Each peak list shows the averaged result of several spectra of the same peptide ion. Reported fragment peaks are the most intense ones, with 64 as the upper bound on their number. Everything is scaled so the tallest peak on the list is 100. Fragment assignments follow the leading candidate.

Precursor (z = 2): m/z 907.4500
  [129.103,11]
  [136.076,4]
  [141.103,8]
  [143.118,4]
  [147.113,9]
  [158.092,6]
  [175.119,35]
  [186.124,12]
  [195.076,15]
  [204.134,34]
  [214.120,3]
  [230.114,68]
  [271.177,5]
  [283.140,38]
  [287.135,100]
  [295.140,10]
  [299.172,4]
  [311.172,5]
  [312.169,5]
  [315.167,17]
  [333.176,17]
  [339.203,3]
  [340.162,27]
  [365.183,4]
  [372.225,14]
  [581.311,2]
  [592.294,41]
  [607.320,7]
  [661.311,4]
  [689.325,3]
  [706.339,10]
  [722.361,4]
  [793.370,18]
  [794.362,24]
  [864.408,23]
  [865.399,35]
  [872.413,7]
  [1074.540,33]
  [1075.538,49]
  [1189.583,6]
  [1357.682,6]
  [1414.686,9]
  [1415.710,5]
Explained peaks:
y1: 147.113
y2: 204.134
y3: 333.176
y6: 592.294
y7: 706.339
y8: 793.370
y9: 864.408
y11: 1074.540
y12: 1189.583
y15: 1414.686
b2: 230.114
b3: 287.135
y1-H2O: 129.103
y2-H2O: 186.124
y3-H2O: 315.167
b7-H2O: 607.320
int QGL: 299.172
int LGPA: 339.203
y15 13C: 1415.710
Sequence: TQGLGPAN(+0.98)PIASNSTAEGK
Conf.: moderate
Other possibilities: TQGLGPANPIASN(+0.98)STAEGK - very low
Source protein: Probable lipoprotein YiaD (yiaD, P37665)
Location: 188-206
Species: Escherichia coli

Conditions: Source species: Escherichia coli. The peptide ions were fragmented by HCD.